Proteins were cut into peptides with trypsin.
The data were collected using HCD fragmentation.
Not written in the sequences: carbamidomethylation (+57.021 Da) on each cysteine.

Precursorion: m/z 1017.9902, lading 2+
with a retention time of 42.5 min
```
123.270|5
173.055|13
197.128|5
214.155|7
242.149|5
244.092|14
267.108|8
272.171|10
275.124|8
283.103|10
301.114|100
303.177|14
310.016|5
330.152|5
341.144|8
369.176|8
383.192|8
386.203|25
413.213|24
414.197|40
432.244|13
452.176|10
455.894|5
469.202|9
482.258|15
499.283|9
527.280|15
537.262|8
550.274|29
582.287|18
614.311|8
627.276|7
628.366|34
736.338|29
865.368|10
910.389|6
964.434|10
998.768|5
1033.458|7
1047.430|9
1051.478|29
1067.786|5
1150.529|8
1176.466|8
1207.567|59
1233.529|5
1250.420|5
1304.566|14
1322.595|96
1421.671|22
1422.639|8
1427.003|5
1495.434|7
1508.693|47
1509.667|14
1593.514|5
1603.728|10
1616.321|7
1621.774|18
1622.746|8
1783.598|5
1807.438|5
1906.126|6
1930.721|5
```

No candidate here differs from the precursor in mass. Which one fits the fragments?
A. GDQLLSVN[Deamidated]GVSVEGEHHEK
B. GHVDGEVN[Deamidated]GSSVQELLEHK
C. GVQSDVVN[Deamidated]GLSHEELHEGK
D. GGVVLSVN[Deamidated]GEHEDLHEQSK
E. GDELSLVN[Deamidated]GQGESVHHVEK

The answer is A, GDQLLSVN[Deamidated]GVSVEGEHHEK. Ion matches (b and y): 16 for A, 3 for B, 0 for C, 0 for D and 1 for E.

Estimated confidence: almost certain, 99%
Peak annotations:
m/z 301.114: b(3)
m/z 1322.595: y(12)
m/z 1207.567: y(11)
m/z 1508.693: y(14)
m/z 414.197: b(4)
m/z 736.338: y(6)
m/z 1051.478: y(9)
m/z 550.274: y(4)
m/z 386.203: a(4)
m/z 413.213: y(3)
m/z 1421.671: y(13)
m/z 1621.774: y(15)
m/z 527.280: b(5)
m/z 244.092: int(DQ)
m/z 173.055: b(2)
m/z 865.368: y(7)
m/z 283.103: b(3)-H2O
m/z 499.283: a(5)
m/z 267.108: int(EH)
m/z 614.311: b(6)
m/z 1622.746: b(16)
m/z 275.124: int(HH)
m/z 1033.458: y(9)-H2O
m/z 214.155: int(QL-CO)
m/z 242.149: int(QL)